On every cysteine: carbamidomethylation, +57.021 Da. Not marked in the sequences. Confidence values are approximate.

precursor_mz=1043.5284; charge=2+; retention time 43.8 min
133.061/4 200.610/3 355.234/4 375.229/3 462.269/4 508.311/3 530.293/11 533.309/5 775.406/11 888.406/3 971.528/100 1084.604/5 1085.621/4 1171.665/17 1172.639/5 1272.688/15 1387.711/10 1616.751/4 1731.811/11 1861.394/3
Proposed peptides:
  ILQDNDDTSLPVNQASVTR - 99%
Modified residues: none
Chemical formula: C86H144N26O34
Monoisotopic mass: 2085.0338 Da
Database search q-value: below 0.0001
Organism: Brucella abortus
Precursor neutral mass: 2085.042 Da
Order not fixed by the main ion series: I1-Q3, D4-D6, P11-V12, N13-Q14, V17-R19
Peaks accounted for: y9+ 971.528, y11+ 1171.665, y12+ 1272.688, y16+ 1731.811, y7+ 775.406, y13+ 1387.711, y10+ 1084.604, y5+ 533.309, y4+ 462.269, b3+ 355.234, y3+ 375.229

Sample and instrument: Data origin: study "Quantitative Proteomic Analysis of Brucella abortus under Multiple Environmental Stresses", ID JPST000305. Biological source: Brucella abortus. Recorded for this sample: strain: 104-M; material: cells. The digestion used trypsin. Run on Q Exactive.